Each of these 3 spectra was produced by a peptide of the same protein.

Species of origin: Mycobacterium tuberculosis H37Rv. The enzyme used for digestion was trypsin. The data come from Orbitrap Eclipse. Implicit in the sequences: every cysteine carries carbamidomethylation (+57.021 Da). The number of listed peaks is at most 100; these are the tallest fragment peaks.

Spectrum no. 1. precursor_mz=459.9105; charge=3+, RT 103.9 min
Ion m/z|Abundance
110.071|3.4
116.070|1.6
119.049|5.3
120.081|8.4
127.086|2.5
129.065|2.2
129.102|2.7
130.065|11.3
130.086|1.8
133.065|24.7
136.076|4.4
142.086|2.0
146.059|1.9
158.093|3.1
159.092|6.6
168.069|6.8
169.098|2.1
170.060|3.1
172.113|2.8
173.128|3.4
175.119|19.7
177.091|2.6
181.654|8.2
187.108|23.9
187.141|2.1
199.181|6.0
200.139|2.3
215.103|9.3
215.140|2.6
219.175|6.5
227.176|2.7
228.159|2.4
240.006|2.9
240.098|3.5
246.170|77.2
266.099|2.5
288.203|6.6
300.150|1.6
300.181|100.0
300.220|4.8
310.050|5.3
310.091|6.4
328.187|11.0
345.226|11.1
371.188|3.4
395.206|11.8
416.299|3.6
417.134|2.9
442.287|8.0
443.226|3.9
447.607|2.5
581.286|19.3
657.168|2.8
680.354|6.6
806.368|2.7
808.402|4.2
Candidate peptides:
  DVLLEQVWGYR [0.99]
Ions assigned:
  136.076 imm Y
  158.093 y1-NH3
  159.092 imm W
  175.119 y1
  187.108 a2
  215.103 b2
  328.187 b3
  395.206 y3
  581.286 y4
  680.354 y5

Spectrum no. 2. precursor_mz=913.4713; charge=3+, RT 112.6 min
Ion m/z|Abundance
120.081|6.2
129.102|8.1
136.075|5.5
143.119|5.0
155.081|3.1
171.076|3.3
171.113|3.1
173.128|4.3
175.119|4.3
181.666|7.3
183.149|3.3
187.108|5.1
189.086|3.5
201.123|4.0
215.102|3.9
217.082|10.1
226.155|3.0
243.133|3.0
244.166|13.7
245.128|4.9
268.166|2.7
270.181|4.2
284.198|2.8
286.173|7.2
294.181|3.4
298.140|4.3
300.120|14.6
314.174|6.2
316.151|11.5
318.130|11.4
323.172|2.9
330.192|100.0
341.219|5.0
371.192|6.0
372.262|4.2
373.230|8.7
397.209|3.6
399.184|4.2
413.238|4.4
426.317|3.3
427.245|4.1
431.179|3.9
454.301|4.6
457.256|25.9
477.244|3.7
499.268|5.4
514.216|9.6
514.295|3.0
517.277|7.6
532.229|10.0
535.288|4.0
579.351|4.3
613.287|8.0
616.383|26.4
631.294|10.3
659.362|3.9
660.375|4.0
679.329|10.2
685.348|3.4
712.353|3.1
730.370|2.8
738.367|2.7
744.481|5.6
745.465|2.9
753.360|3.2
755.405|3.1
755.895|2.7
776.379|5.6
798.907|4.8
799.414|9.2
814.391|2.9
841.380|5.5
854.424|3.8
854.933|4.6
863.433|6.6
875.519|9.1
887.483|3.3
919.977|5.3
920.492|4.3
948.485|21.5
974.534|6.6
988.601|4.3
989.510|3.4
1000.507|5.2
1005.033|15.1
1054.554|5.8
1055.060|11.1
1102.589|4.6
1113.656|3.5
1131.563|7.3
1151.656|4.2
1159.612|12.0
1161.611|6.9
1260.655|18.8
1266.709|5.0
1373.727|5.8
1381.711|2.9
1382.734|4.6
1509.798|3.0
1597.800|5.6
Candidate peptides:
  TDTVDVVLGLESGADDYIMKPFKPK [0.99]
Ions assigned:
  120.081 imm F
  129.102 y1-H2O
  136.075 imm Y
  189.086 a2
  217.082 b2
  226.155 y2-H2O
  244.166 y2
  270.181 int. VLG
  284.198 int. LGL
  298.140 int. DTV-H2O
  300.120 b3-H2O
  314.174 int. VDV
  316.151 int. DTV
  318.130 b3
  372.262 y3
  373.230 int. IMK
  399.184 b4-H2O
  413.238 int. VDVV
  431.179 int. DTVD
  514.216 b5-H2O
  532.229 b5
  613.287 b6-H2O
  616.383 y5
  631.294 b6
  712.353 b7-H2O
  730.370 b7
  744.481 y6
  755.405 y13^2+
  798.907 y14^2+
  799.414 y14^2+ M+1
  854.424 y15-H2O^2+
  854.933 y15-NH3^2+
  863.433 y15^2+
  875.519 y7
  919.977 y16^2+
  948.485 y17^2+
  988.601 y8
  1005.033 y18^2+
  1054.554 y19^2+
  1055.060 y19^2+ M+1
  1151.656 y9
  1161.611 y21^2+
  1266.709 y10
  1381.711 y11
  1509.798 y13

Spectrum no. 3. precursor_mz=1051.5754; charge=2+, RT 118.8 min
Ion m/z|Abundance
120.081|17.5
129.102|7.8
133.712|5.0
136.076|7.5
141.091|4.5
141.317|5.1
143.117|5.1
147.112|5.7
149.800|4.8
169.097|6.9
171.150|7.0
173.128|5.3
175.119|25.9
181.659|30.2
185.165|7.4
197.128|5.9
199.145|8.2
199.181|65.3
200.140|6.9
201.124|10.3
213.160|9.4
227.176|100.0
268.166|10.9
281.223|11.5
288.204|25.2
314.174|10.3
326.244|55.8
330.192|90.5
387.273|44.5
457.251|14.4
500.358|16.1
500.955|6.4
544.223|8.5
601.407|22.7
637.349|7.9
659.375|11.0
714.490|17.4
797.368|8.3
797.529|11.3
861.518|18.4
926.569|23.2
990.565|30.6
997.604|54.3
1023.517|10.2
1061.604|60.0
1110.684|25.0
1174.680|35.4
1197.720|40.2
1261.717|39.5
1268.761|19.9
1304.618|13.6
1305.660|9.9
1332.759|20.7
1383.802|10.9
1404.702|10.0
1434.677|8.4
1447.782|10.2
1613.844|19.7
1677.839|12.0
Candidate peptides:
  ILVVDDDASLAEM[Oxidation]LTIVLR [0.99]
Ions assigned:
  171.150 int. VV-CO
  173.128 int. SL-CO
  175.119 y1
  185.165 int. LV-CO
  199.145 int. VV
  199.181 a2
  201.124 int. SL
  213.160 int. LV
  227.176 b2
  288.204 y2
  326.244 b3
  387.273 y3
  500.358 y4
  601.407 y5
  637.349 b6-H2O
  714.490 y6
  797.529 y7-CH4SO
  861.518 y7
  926.569 y8-CH4SO
  990.565 y8
  997.604 y9-CH4SO
  1061.604 y9
  1110.684 y10-CH4SO
  1174.680 y10
  1197.720 y11-CH4SO
  1261.717 y11
  1268.761 y12-CH4SO
  1332.759 y12
  1447.782 y13
  1613.844 y15-CH4SO
  1677.839 y15

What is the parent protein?
DNA-binding response regulator MtrA (mtrA, P9WGM7).

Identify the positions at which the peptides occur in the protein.
ILVVDDDASLAEMLTIVLR (8-26), TDTVDVVLGLESGADDYIMKPFKPK (86-110), DVLLEQVWGYR (176-186).

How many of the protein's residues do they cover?
24% (55 of 228 residues).